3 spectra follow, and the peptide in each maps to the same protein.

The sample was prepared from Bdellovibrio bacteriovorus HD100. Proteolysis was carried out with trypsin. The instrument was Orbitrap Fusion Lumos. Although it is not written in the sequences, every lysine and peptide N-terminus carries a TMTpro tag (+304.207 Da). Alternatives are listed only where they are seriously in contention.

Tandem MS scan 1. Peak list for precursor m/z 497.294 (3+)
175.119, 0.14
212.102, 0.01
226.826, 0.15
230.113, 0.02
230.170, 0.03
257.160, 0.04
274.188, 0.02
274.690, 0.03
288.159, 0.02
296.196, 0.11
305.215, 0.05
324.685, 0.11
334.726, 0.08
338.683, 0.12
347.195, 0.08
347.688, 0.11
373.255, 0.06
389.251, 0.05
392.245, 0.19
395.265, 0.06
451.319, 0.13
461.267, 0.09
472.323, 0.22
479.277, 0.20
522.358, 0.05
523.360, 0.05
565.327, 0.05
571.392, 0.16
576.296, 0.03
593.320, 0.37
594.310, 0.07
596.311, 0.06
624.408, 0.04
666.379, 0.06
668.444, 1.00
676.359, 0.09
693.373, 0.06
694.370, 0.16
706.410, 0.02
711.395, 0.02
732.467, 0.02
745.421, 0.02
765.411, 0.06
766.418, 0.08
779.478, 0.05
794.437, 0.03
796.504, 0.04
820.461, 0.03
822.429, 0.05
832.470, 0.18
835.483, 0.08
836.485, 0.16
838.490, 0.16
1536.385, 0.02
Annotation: 175.119 y1; 274.188 y2; 373.255 y3; 472.323 y4; 571.392 y5; 668.444 y6; 334.726 y6++; 796.504 y7; 392.245 b1; 479.277 b2; 593.320 b3; 694.370 b4; 822.429 b5; 257.160 y2-NH3; 779.478 y7-NH3; 461.267 b2-H2O; 576.296 b3-NH3; 676.359 b4-H2O; 565.327 a3; 794.437 a5; 212.102 int. TQ-H2O; 230.113 int. TQ; 296.196 int. PVV; 395.265 int. PVVV; 305.215 tag ion
Proposed sequence: SSNTQPVVVVR 99%

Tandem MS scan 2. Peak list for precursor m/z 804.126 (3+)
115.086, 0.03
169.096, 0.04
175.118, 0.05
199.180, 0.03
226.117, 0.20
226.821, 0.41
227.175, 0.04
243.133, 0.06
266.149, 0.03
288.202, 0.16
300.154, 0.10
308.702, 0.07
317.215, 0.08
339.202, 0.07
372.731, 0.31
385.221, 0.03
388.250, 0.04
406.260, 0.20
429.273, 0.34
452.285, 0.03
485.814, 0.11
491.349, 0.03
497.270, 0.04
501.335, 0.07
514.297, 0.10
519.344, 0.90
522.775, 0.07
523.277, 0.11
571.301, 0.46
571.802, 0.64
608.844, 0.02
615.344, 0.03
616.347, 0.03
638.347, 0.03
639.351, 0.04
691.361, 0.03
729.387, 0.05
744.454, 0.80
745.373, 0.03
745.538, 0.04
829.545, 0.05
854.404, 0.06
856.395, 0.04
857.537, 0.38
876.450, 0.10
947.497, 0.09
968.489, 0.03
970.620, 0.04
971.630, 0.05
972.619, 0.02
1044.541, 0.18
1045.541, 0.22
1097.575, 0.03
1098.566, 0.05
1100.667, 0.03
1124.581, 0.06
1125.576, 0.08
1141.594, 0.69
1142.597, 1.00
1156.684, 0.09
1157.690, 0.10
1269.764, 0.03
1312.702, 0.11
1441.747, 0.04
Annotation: 175.118 y1; 288.202 y2; 514.297 y4; 615.344 y5; 729.387 y6; 876.450 y7; 947.497 y8; 1044.541 y9; 522.775 y9++; 1141.594 y10; 571.301 y10++; 406.260 b1; 519.344 b2; 744.454 b4; 857.537 b5; 970.620 b6; 1156.684 b8; 1269.764 b9; 497.270 y4-NH3; 501.335 b2-H2O; 491.349 a2; 829.545 a5; 169.096 int. PA; 199.180 int. LL-CO; 226.117 int. PQ; 227.175 int. LL; 243.133 int. LE; 266.149 int. PPA; 300.154 int. LEG; 339.202 int. IPQ; 452.285 int. IPQL; 638.347 int. PQLLEG; 571.802 y10++ 13C; 971.630 b6 13C; 1045.541 y9 13C; 1157.690 b8 13C
Proposed sequence: TIPQLLEGLPPAFNTPEIR 99%

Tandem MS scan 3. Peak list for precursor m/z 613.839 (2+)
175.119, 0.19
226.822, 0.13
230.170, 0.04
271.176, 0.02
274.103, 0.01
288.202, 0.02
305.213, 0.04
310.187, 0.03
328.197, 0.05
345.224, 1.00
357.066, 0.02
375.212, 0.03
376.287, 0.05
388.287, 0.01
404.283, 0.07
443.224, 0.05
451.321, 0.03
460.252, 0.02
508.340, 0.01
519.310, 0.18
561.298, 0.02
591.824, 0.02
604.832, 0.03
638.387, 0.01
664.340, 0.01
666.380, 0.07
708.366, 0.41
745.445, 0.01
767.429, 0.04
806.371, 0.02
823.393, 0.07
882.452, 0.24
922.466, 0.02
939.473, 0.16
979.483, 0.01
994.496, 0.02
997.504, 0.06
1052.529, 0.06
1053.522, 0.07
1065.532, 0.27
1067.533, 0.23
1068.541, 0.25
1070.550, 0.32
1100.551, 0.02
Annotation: 175.119 y1; 288.202 y2; 345.224 y3; 460.252 y4; 561.298 y5; 708.366 y6; 823.393 y7; 404.283 b1; 519.310 b2; 666.380 b3; 767.429 b4; 882.452 b5; 939.473 b6; 271.176 y2-NH3; 328.197 y3-NH3; 443.224 y4-NH3; 806.371 y7-NH3; 376.287 a1; 638.387 a3; 604.832 precursor-H2O++; 274.103 int. TDG; 305.213 tag ion
Proposed sequence: VDFTDGIR 99%

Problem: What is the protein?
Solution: Pmm protein (pmm, Q6MRQ8).

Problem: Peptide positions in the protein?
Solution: TIPQLLEGLPPAFNTPEIR (355-373), VDFTDGIR (402-409), SSNTQPVVVVR (421-431).

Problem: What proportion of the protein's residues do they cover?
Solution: They cover 8% of the protein, 38 of its 455 residues.